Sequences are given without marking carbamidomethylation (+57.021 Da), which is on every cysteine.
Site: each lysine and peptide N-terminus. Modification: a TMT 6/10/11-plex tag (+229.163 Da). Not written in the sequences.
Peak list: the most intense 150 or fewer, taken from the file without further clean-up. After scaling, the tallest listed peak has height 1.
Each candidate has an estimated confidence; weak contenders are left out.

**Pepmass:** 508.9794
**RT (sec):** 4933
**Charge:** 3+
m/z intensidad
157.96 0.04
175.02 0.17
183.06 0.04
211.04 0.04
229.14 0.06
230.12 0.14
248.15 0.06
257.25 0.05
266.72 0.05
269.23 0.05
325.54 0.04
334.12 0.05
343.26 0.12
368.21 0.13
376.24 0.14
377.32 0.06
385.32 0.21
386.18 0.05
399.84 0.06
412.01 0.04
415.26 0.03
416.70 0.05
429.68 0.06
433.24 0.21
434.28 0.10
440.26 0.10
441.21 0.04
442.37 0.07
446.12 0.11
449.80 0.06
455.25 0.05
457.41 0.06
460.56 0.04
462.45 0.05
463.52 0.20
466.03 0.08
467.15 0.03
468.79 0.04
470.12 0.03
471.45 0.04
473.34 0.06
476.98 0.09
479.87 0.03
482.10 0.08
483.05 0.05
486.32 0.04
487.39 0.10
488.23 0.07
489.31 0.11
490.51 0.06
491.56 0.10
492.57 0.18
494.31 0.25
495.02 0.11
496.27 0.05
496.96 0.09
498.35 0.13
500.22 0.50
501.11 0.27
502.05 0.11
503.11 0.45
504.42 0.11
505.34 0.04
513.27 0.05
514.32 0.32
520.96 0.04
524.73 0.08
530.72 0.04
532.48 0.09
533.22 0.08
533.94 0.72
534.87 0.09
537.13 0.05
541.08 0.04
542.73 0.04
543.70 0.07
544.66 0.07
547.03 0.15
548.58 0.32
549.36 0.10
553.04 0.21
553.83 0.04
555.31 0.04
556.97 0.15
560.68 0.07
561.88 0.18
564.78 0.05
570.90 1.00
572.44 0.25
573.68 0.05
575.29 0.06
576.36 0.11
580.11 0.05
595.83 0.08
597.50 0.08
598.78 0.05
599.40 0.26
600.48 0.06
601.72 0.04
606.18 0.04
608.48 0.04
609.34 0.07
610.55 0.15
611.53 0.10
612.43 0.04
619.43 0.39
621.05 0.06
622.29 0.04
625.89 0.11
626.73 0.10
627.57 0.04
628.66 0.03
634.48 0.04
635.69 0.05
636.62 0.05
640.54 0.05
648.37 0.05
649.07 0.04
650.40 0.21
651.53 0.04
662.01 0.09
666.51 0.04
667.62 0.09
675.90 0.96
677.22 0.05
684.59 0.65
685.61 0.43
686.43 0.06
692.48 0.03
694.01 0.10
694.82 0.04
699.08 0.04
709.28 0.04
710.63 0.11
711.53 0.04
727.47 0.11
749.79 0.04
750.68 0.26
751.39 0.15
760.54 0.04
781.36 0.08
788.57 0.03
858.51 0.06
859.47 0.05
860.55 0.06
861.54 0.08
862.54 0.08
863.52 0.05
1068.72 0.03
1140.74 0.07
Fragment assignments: y1 +R = 175.02, y3 +PL = 385.32, y4 +L = 498.35, y5 +T = 599.40, y6 +Q = 727.47, y7 +M = 858.51, y9 +PL = 1068.72, b2 +AR = 457.41, b7²⁺ = 514.32, b8 +L = 1140.74, b8²⁺ = 570.90, b9²⁺ +P = 619.43, b10²⁺ +L = 675.90, y3-NH3 = 368.21, b2-NH3 = 440.26, b4-NH3 = 650.40, b8-H2O²⁺ = 561.88, b9-H2O²⁺ = 610.55, precursor-H2O³⁺ = 503.11, y3 iso1 = 386.18, b2-NH3 iso1 = 441.21, y5 iso1 = 600.48, b4-NH3 iso1 = 651.53
Top candidate: ARPLMQTLPLR
Match confidence: high, 99%
Also possible: none in contention
Modifications: only the fixed ones
Calculated mass: 1523.9173 Da
Mass error: -0.6 ppm
Bond coverage: 8 of 10
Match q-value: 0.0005
Source protein: Echinoderm microtubule-associated protein-like 1 (EML1, O00423)
Protein positions: 84-94
Observed mass: 1523.916 Da

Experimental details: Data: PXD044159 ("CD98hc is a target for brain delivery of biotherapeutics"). The sample was obtained from Homo sapiens. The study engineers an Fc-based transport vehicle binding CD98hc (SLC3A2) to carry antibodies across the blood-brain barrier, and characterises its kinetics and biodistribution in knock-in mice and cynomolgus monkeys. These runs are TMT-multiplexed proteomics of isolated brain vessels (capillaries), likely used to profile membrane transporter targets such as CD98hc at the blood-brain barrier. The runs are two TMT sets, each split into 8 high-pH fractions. Enzyme: trypsin. Fragmentation was carried out by CID, with Orbitrap Fusion as the instrument. Fragment tolerance: 0.5 m/z.